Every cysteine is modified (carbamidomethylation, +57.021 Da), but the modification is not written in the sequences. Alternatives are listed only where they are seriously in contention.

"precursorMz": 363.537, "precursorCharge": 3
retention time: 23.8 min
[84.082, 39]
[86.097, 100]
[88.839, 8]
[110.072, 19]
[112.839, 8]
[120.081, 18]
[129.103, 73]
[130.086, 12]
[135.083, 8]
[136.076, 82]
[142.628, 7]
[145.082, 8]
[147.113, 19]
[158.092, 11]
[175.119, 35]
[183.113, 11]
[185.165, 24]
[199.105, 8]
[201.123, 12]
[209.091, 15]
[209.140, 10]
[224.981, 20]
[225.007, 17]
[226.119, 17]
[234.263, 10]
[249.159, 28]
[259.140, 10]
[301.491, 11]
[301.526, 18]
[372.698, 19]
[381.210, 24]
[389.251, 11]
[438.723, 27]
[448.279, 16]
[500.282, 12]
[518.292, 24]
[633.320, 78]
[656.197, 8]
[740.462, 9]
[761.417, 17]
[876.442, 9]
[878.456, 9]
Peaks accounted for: 86.10 [imm(L/I)]; 633.32 [y5]; 84.08 [imm(K-NH3)]; 175.12 [y1]; 438.72 [y7++]; 518.29 [y4]; 381.21 [y6++]; 185.17 [a2]; 372.70 [y6-NH3++]; 761.42 [y6]; 500.28 [y4-H2O]; 389.25 [y3]; 158.09 [y1-NH3]; 259.14 [y2-NH3]; 876.44 [y7]
Likeliest peptide: VLDKDELTR
Conf.: almost certain, 99%
Other candidates: none in contention
Cleavages seen: 6 of 8 | Neutral mass: 1087.589 Da

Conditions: The sample is from Streptomyces peucetius subsp. caesius. The peptides come from proteins digested with trypsin. MS instrument: Q Exactive HF | fragmentation: HCD.